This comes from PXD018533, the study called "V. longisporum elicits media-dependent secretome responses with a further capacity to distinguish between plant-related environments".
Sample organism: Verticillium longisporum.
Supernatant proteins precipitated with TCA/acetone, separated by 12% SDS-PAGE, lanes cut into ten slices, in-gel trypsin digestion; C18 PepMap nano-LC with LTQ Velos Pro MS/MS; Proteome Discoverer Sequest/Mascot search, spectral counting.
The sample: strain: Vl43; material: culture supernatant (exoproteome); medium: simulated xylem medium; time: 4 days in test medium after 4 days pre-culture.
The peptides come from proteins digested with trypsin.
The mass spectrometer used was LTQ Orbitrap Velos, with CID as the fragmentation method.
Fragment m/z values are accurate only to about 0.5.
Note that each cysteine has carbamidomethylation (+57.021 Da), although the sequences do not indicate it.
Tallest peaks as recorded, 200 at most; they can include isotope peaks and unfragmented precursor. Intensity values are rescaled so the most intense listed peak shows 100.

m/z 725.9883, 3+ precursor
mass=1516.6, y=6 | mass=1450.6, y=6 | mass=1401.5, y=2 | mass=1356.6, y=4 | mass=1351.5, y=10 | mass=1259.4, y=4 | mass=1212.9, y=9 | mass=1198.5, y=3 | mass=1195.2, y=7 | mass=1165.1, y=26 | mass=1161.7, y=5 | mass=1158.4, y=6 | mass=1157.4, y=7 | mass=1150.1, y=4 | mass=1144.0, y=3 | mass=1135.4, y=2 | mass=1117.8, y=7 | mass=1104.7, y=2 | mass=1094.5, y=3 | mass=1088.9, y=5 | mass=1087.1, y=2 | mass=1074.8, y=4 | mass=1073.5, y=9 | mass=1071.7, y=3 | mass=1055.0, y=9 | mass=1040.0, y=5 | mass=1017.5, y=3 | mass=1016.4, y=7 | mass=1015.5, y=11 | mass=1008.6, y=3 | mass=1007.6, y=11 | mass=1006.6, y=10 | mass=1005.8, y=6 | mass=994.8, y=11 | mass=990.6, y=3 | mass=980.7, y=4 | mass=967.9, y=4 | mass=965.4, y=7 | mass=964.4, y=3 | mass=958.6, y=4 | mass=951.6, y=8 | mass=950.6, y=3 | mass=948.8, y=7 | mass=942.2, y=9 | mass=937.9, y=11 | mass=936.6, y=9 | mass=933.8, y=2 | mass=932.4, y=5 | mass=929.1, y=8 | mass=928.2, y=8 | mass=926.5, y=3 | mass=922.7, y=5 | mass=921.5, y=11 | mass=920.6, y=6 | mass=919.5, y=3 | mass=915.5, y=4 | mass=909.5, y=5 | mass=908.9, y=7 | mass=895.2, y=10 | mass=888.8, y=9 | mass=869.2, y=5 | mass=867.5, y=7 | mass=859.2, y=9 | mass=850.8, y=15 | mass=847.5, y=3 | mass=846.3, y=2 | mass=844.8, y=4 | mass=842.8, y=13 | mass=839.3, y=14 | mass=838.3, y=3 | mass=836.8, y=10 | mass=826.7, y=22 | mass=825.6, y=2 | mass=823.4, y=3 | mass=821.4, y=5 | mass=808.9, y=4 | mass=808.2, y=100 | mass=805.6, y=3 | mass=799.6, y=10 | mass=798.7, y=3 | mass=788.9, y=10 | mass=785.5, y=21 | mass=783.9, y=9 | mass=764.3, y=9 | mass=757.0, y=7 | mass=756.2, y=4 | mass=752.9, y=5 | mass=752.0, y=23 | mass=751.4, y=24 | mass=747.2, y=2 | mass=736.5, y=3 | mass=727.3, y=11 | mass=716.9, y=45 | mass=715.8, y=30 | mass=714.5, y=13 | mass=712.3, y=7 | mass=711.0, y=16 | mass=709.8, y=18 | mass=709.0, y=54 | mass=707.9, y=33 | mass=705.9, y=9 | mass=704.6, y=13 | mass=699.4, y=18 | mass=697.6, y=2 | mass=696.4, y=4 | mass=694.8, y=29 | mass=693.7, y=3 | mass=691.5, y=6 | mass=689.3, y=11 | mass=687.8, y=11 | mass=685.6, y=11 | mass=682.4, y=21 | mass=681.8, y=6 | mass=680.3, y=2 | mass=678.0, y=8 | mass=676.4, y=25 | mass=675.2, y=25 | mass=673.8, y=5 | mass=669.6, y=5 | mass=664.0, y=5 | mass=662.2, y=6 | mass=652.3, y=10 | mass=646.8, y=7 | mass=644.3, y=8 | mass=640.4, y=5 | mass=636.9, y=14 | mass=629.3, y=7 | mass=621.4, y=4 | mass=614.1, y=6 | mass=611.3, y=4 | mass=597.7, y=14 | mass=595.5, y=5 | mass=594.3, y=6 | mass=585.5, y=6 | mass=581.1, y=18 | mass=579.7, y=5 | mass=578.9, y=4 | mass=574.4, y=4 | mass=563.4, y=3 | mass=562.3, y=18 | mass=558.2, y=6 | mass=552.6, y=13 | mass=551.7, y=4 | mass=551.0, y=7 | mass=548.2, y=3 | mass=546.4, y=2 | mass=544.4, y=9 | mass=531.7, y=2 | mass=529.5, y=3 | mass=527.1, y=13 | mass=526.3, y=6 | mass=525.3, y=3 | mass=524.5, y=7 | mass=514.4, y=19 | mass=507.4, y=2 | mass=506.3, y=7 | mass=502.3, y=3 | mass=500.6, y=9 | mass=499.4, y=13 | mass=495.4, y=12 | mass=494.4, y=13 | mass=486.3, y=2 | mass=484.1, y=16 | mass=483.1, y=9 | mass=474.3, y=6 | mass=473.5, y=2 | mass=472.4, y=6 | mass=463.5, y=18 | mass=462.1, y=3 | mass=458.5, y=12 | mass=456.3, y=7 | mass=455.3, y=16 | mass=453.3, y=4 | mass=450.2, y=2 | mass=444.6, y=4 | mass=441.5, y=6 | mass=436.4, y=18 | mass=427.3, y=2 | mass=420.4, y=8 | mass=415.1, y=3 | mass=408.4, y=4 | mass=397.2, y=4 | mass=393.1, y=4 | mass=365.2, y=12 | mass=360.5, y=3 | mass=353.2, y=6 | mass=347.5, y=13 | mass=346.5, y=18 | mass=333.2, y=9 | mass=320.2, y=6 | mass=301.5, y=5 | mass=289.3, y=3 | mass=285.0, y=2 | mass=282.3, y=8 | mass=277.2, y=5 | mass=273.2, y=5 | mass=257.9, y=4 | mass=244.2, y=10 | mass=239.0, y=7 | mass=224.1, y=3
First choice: [Gln->pyro-Glu]-QFSSEINPEGGDFDYAAAFK
Confidence in the match: 99%
Modified residues: cyclisation to pyroglutamate on the N-terminus
Precursor neutral mass: 2174.943 Da
Residues the ladder does not order: Q1-E5, N7-E9, G11-F13, D14-A16, F19-K20
Fragment assignments: 436.4 [y4]; 785.5 [y7]; 1104.7 [y10]; 1161.7 [y11]; 751.4 [y14^2+]; 808.2 [y15^2+]; 562.3 [b5]; 942.2 [b18^2+]; 1006.6 [b19-H2O^2+]; 1015.5 [b9 or b19^2+]; 563.4 [b5 M+1]